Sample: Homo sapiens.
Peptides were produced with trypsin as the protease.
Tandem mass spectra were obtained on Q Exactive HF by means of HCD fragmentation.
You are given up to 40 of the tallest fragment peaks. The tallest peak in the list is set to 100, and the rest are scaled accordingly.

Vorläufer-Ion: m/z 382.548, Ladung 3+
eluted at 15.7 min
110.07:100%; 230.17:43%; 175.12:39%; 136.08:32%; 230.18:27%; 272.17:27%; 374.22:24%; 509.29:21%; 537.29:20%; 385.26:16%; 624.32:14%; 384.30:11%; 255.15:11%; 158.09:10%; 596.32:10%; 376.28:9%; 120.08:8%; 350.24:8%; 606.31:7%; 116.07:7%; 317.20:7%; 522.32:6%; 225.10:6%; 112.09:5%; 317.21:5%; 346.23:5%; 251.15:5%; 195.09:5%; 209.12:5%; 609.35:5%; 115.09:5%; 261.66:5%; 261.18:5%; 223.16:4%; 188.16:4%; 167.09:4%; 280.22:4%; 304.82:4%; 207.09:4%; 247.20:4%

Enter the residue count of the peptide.
Residues: 8.

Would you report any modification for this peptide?
Yes. To be listed: a TMT 6/10/11-plex tag on the N-terminus.

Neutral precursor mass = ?
From (m/z − 1.00728) × 3 we get 1144.622 Da.

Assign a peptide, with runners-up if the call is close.
[TMT6plex]-SGYSHLPR [0.99]

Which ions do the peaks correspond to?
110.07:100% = Imm-H; 230.17:43% = cleaved tag; 175.12:39% = y1; 136.08:32% = Imm-Y; 230.18:27% = ?; 272.17:27% = y2; 374.22:24% = b2; 509.29:21% = a3; 537.29:20% = b3; 385.26:16% = y3; 624.32:14% = b4; 384.30:11% = ?; 255.15:11% = y2-NH3; 158.09:10% = y1-NH3; 596.32:10% = a4; 376.28:9% = ?; 120.08:8% = ?; 350.24:8% = ?; 606.31:7% = b4-H2O; 116.07:7% = ?; 317.20:7% = b1; 522.32:6% = y4; 225.10:6% = int(SH); 112.09:5% = Imm-R-NH3; 317.21:5% = ?; 346.23:5% = a2; 251.15:5% = int(HL); 195.09:5% = ?; 209.12:5% = ?; 609.35:5% = y5; 115.09:5% = ?; 261.66:5% = y4²⁺; 261.18:5% = ?; 223.16:4% = int(HL-CO); 188.16:4% = ?; 167.09:4% = ?; 280.22:4% = ?; 304.82:4% = ?; 207.09:4% = int(SH-H2O); 247.20:4% = ?

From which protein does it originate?
Inactive rhomboid protein 2 (RHBDF2, Q6PJF5), residues 227 to 234.

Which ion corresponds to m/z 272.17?
That's y2 at m/z 272.17, in other words the last 2 residues (PR), charge 1+.

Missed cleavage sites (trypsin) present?
Count: 0.